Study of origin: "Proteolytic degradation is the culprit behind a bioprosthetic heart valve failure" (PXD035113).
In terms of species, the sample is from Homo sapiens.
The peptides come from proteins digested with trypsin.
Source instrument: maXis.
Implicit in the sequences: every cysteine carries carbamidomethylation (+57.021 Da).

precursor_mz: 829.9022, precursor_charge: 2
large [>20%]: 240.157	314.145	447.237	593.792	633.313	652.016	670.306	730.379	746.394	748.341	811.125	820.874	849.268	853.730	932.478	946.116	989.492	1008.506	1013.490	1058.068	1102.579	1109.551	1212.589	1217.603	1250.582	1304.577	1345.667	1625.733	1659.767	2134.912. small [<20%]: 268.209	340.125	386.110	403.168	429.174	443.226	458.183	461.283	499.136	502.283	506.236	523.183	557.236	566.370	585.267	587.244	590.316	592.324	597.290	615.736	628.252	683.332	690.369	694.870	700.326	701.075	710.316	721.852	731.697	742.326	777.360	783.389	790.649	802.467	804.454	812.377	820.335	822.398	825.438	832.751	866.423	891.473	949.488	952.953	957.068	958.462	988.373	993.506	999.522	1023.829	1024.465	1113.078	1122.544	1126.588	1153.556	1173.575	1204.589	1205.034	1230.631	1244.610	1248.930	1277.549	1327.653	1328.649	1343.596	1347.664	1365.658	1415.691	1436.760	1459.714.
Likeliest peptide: AQNDQLGWLWGQSR
How sure: probable, 90%
Formula: C73H107N23O22; Share of listed intensity explained: 30%; Protein: Hyaluronidase-1 (HYAL1, Q12794); Protein positions: 227-240; Residues whose order the peaks leave open: A1-Q2, G11-R14
Assigned peaks:
314.145 → b3
429.174 → b4
447.237 → y4
557.236 → b5
633.313 → y5
670.306 → b6
710.316 → b7-NH3
721.852 → y12-NH3++
746.394 → y6
932.478 → y7
989.492 → y8
1008.506 → b9-H2O
1102.579 → y9
1212.589 → b10
1230.631 → y10
1327.653 → y11-H2O
1328.649 → y11-NH3
1345.667 → y11
1459.714 → y12